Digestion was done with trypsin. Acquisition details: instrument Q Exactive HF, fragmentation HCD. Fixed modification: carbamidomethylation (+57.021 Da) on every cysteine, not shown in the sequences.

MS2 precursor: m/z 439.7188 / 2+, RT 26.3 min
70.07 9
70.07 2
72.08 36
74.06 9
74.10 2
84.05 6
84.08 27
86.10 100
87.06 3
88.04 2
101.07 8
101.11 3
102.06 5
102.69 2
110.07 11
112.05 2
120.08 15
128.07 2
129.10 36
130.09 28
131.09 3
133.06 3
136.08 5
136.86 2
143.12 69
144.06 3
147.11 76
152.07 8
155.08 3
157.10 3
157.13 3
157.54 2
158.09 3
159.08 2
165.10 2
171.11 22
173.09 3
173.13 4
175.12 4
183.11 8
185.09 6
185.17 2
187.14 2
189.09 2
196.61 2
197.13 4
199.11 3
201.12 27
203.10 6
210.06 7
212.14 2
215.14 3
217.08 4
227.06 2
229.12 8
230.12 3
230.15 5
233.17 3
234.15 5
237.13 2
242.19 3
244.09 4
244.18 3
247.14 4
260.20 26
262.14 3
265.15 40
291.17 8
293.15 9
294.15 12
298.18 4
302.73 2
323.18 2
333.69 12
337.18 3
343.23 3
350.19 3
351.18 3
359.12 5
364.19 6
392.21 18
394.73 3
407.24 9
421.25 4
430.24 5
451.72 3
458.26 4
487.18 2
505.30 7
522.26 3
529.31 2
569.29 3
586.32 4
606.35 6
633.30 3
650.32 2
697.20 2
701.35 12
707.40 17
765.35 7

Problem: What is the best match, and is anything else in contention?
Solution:
#1 LDQDLM[+15.9949]K [confident]

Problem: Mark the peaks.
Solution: 147.11 is y1 +K; 294.15 is y2 +M[+15.9949]; 522.26 is y4 +DL; 650.32 is y5 +Q; 765.35 is y6 +D; 229.12 is b2 +LD; 129.10 is y1-H2O; 130.09 is y1-NH3; 230.15 is y2-CH4SO; 343.23 is y3-CH4SO; 586.32 is y5-CH4SO; 633.30 is y5-NH3; 701.35 is y6-CH4SO; 201.12 is a2; 359.12 is int(DQD); 84.05 is imm(Q-NH3); 84.08 is imm(K-NH3); 86.10 is imm(L/I); 88.04 is imm(D); 101.07 is imm(Q); 101.11 is imm(K)
Likely co-fragmented peptide: AVTTITGSK, 2+, precursor 439.25. Ions: 171.11 is b2; 234.15 is y2; 291.17 is y3; 392.21 is y4; 505.30 is y5; 606.35 is y6; 707.40 is y7